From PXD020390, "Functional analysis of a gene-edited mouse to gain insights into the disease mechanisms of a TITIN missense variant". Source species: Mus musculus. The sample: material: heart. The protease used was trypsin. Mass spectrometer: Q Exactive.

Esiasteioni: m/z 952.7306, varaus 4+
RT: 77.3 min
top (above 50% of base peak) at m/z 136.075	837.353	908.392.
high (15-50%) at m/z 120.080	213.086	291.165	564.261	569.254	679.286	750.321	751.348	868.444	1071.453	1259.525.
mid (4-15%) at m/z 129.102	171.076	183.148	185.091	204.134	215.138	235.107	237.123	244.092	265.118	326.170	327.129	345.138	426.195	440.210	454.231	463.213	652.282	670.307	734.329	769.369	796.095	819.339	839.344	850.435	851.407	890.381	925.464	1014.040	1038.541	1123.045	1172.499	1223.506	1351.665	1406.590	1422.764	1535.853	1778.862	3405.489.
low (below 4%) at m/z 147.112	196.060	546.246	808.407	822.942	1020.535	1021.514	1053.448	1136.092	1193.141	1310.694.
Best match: DPLNETVVGLYQKSSLKLMATLFSTYASADTGDSGK
Confidence in the match: very high
Could also be: n/a
Mods: none
Molecular formula: C167H267N41O58S
Intensity explained: 86%
Species: Mus musculus
Observed mass: 3806.893 Da
Assigned peaks:
m/z 120.08: imm. F
m/z 129.10: y1-H2O
m/z 136.08: imm. Y
m/z 147.11: y1
m/z 185.09: a2
m/z 204.13: y2
m/z 213.09: b2
m/z 215.14: int. TL
m/z 235.11: int. FS
m/z 237.12: int. TY-CO
m/z 244.09: int. NE
m/z 265.12: int. TY
m/z 291.17: y3
m/z 326.17: b3
m/z 327.13: int. NET-H2O
m/z 345.14: int. NET
m/z 440.21: b4
m/z 454.23: int. PLNE
m/z 463.21: y5
m/z 546.25: y6-H2O
m/z 564.26: y6
m/z 569.25: b5
m/z 670.31: b6
m/z 679.29: y7
m/z 750.32: y8
m/z 769.37: b7
m/z 819.34: y9-H2O
m/z 837.35: y9
m/z 850.44: b8-H2O
m/z 851.41: b8-NH3
m/z 868.44: b8
m/z 890.38: y10-H2O
m/z 908.39: y10
m/z 925.46: b9
m/z 1020.54: b10-H2O
m/z 1021.51: b10-NH3
m/z 1038.54: b10
m/z 1053.45: y11-H2O
m/z 1071.45: y11
m/z 1136.09: b21-H2O(2+)
m/z 1172.50: y12
m/z 1193.14: b22-NH3(2+)
m/z 1259.53: y13
m/z 1406.59: y14